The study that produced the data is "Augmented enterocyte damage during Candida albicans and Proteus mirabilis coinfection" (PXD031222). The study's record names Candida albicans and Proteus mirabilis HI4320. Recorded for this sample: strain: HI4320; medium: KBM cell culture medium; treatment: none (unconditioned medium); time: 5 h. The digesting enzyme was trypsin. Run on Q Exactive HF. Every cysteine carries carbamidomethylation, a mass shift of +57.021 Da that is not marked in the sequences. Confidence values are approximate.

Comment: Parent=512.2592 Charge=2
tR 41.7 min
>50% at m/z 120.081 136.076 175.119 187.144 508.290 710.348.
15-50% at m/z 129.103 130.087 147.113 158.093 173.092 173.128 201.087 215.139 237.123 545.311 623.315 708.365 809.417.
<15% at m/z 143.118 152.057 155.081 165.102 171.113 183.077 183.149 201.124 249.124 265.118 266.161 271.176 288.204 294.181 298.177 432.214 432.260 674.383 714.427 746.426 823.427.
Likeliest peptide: EAISDGYLR - 99%
Molecular formula: C44H70N12O16; Calculated monoisotopic mass: 1022.5033 Da; Precursor mass error: +0.6 ppm; Intensity explained: 46%; Observed mass: 1022.504 Da
Peak identities:
m/z 136.076: immonium Y
m/z 175.119: y(1)
m/z 710.348: y(6)
m/z 508.290: y(4)
m/z 173.128: int(IS-CO)
m/z 173.092: a(2)
m/z 201.087: b(2)
m/z 623.315: y(5)
m/z 158.093: y(1)-NH3
m/z 183.077: b(2)-H2O
m/z 288.204: y(2)
m/z 823.427: y(7)
m/z 271.176: y(2)-NH3
m/z 201.124: int(IS)